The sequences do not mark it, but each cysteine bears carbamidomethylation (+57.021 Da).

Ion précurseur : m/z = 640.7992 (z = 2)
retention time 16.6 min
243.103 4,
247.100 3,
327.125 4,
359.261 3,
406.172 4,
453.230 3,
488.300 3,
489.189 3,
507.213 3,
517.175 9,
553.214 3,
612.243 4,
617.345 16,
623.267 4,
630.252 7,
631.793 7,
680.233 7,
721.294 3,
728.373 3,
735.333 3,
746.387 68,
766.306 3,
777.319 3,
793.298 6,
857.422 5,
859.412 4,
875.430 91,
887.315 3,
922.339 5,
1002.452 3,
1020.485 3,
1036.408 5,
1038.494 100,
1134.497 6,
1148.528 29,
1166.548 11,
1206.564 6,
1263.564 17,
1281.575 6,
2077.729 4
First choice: GGQYEEEELVK (prob. 0.99)
Mods: none | Chemical formula: C55H85N13O22 | Monoisotopic mass: 1279.5932 Da | Mass error: -7.3 ppm | Matched intensity: 80% | From protein: AP-1 complex subunit gamma (PDIGIT_LOCUS6159, A0A9W4XIQ8) | Species: Periconia digitata | Observed mass: 1279.584 Da | Order not shown by the fragments: L9-V10
Fragment ions:
ion	m/z
y8	1038.494
y7	875.430
y6	746.387
y9-H2O	1148.528
y5	617.345
y9	1166.548
int(EEEE)	517.175
precursor-H2O(2+)	631.793
b10	1134.497
y10-NH3	1206.564
b7	793.298
b8	922.339
y7-H2O	857.422
b3	243.103
b4	406.172
y4	488.300
y8-H2O	1020.485
y3	359.261
y6-H2O	728.373

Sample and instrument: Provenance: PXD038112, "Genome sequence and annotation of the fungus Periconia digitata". The specimen is from Periconia digitata. Protease: trypsin. Instrument used: timsTOF Pro.